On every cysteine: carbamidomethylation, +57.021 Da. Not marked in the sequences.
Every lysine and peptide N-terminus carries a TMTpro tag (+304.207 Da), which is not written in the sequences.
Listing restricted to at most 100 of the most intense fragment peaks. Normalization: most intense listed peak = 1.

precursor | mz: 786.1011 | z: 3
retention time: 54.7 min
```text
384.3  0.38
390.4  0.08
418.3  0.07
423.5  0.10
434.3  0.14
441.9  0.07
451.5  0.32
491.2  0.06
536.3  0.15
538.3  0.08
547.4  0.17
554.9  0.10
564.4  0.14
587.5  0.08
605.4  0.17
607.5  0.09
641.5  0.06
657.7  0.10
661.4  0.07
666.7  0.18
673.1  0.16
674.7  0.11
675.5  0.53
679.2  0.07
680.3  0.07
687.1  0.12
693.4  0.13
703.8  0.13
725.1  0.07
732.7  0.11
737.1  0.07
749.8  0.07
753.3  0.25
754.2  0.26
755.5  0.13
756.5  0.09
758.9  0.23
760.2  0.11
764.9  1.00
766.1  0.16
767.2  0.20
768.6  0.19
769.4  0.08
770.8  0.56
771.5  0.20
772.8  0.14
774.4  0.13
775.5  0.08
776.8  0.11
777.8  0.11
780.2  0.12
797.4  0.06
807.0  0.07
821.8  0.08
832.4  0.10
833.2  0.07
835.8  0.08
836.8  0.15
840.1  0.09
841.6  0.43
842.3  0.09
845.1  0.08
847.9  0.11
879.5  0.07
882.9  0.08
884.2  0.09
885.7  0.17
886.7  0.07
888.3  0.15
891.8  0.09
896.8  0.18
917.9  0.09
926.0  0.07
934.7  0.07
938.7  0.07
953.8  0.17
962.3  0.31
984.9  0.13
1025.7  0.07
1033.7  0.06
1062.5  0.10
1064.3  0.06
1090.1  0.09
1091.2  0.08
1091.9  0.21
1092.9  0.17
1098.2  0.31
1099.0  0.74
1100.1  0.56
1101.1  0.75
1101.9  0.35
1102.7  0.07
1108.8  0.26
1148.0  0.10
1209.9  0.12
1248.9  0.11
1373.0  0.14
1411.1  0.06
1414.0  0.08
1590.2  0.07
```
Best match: ELQPIVYTPEDCRK
Probability correct: 99%
Formula: C92[13C]14H172N22[15N]4O31S
Monoisotopic mass: 2355.2754 Da
Mass error: +2.6 ppm
Share of listed intensity explained: 26%
Bonds covered: 11 of 13
Source protein: Kinesin-like protein KIF18A (KIF18A, Q8NI77)
Precursor neutral mass: 2355.281 Da
Residues whose order the peaks leave open: P4-I5, P9-E10
Fragment matches: {"y3^2": 384.3, "b1": 434.3, "y4^2": 441.9, "y1": 451.5, "b2": 547.4, "y6^2": 554.9, "y7^2": 605.4, "y2": 607.5, "b3": 675.5, "y8^2": 687.1, "b4-NH3": 755.5, "y11^2": 841.6, "b5": 885.7, "b5 M+1": 886.7, "b13^2": 953.8, "y13^2": 962.3, "b6": 984.9, "y6": 1108.8, "y7": 1209.9, "b8": 1248.9, "y8": 1373.0}

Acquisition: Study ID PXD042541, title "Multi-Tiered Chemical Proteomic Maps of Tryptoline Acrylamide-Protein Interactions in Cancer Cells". Source organism: Homo sapiens. Conditions of this sample: strain: Ramos; material: cells. The protease here was trypsin. The technique used to fragment the peptides was CID. Fragment tolerance: 0.5 m/z.